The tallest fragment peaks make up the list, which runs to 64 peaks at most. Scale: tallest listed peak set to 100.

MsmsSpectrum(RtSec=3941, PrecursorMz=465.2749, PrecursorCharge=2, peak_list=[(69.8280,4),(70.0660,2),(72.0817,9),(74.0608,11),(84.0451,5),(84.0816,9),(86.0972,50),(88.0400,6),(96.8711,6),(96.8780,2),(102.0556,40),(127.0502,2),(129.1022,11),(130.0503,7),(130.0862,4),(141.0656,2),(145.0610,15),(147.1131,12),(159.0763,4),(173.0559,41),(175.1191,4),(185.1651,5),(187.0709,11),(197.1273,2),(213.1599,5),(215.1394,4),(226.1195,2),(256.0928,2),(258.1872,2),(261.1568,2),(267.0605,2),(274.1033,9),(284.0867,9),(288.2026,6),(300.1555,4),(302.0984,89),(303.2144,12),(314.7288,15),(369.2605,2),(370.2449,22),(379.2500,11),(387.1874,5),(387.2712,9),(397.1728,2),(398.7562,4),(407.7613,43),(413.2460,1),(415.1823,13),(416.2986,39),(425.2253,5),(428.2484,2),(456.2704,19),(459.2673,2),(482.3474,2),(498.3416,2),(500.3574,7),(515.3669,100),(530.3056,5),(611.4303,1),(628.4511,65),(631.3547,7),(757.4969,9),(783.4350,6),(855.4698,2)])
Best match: DGEIVIRK
Assignment confidence: 75%
Other candidates: something else, probability 25%
Peaks accounted for: 72.0817 -> Imm-V | 84.0451 -> Imm-E-H2O | 84.0816 -> Imm-K-NH3 | 86.0972 -> Imm-L/I | 88.0400 -> a1 | 102.0556 -> Imm-E | 129.1022 -> y1-H2O | 130.0862 -> y1-NH3 | 145.0610 -> a2 | 147.1131 -> y1 | 173.0559 -> b2 | 185.1651 -> internal IV-CO | 213.1599 -> internal IV | 258.1872 -> y4²⁺ | 274.1033 -> a3 | 284.0867 -> b3-H2O | 302.0984 -> b3 | 303.2144 -> y2 | 314.7288 -> y5²⁺ | 369.2605 -> internal VIR | 370.2449 -> y6-H2O²⁺ | 379.2500 -> y6²⁺ | 387.1874 -> a4 | 397.1728 -> b4-H2O | 398.7562 -> y7-H2O²⁺ | 407.7613 -> y7²⁺ | 415.1823 -> b4 | 416.2986 -> y3 | 456.2704 -> precursor-H2O²⁺ | 482.3474 -> internal IVIR | 498.3416 -> y4-NH3 | 515.3669 -> y4 | 611.4303 -> y5-NH3 | 628.4511 -> y5 | 757.4969 -> y6 | 783.4350 -> b7
Likely also present: ADLTAQGVR (2+), giving 175.1191 -> y1 | 187.0709 -> b2 | 300.1555 -> b3 | 459.2673 -> y4 | 530.3056 -> y5 | 631.3547 -> y6

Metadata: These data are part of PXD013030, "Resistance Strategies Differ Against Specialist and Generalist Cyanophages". The protease used was trypsin. Data were collected with HCD fragmentation on Q Exactive.